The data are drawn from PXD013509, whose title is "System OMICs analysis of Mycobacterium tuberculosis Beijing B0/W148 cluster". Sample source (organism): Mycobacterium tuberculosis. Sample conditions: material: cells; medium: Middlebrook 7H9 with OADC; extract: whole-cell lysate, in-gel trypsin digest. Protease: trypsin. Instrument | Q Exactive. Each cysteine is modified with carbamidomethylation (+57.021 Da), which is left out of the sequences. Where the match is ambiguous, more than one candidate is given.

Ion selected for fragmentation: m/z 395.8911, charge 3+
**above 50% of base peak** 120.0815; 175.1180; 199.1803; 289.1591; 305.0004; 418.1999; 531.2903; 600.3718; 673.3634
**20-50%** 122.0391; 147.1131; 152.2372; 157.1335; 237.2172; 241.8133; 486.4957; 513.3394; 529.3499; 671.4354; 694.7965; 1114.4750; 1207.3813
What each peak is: 175.1180 (y1), 289.1591 (y2), 418.1999 (y3), 531.2903 (y4), 673.3634 (y6)
Top hit: LSNVVAALENR (prob. 99%)
Modified residues: none
Molecular formula: C50H88N16O17
Calculated mass: 1184.6513 Da
Mass error: +0.1 ppm
From protein: Uncharacterized protein Rv1836c (Rv1836c, P9WLQ9)
Position in protein: 507-517
Taxon: Mycobacterium tuberculosis
Precursor neutral mass: 1184.651 Da
Order taken from the database: L1-V5